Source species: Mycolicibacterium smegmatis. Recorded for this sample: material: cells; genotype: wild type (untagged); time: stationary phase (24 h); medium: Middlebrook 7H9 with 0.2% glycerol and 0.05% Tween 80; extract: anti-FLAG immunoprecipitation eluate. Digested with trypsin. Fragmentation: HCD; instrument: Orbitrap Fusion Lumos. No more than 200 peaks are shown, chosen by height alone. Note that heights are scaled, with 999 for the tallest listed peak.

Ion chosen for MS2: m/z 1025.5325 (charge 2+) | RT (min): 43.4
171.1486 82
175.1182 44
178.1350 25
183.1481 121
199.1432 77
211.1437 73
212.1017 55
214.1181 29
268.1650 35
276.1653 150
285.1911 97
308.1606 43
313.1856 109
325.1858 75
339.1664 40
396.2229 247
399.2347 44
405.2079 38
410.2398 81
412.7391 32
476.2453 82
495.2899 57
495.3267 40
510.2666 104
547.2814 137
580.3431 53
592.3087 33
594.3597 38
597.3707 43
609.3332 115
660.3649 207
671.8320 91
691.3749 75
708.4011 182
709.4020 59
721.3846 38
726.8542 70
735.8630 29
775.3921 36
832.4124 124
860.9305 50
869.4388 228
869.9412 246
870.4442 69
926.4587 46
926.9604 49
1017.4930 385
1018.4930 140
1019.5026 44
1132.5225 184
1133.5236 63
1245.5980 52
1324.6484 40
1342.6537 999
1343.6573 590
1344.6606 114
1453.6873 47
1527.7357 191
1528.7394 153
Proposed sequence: VVNPLGQPIDGQGDIAAETR
Reliability: very high, 99%
Mods: none
Precursor error: +0.7 ppm
Explained intensity: 90%
From protein: ATP synthase subunit alpha (atpA, A0R202)
Protein's organism: Mycolicibacterium smegmatis
Assignments: y(13) at 1342.65, y(13) M+1 at 1343.66, y(10) at 1017.49, int PLGQ at 396.22, y(17) 2+ M+1 at 869.94, y(17) 2+ at 869.44, y(6) at 660.36, y(15) at 1527.74, y(11) at 1132.52, b(7) at 708.40, y(15) M+1 at 1528.74, y(2) at 276.17, y(10) M+1 at 1018.49, y(5) at 547.28, y(8) at 832.41, int PL-CO at 183.15, y(13) M+2 at 1344.66, b(3) at 313.19, a(3) at 285.19, y(13) 2+ at 671.83, a(2) at 171.15, y(4) at 476.25, b(4) at 410.24, b(2) at 199.14, int NPL at 325.19, b(7)-NH3 at 691.37, int PL at 211.14, y(14)-H2O 2+ at 726.85, y(17) 2+ M+2 at 870.44, y(11) M+1 at 1133.52, b(7) M+1 at 709.40, int NP at 212.10, b(6) at 580.34, y(12) at 1245.60, y(17)-NH3 2+ at 860.93, y(18) 2+ M+1 at 926.96, y(14)-NH3 at 1453.69, y(18) 2+ at 926.46, y(10) M+2 at 1019.50, y(1) at 175.12, y(13)-H2O at 1324.65, y(3) at 405.21, y(7) at 775.39, int PLG at 268.17, y(14) 2+ at 735.86, int VN at 214.12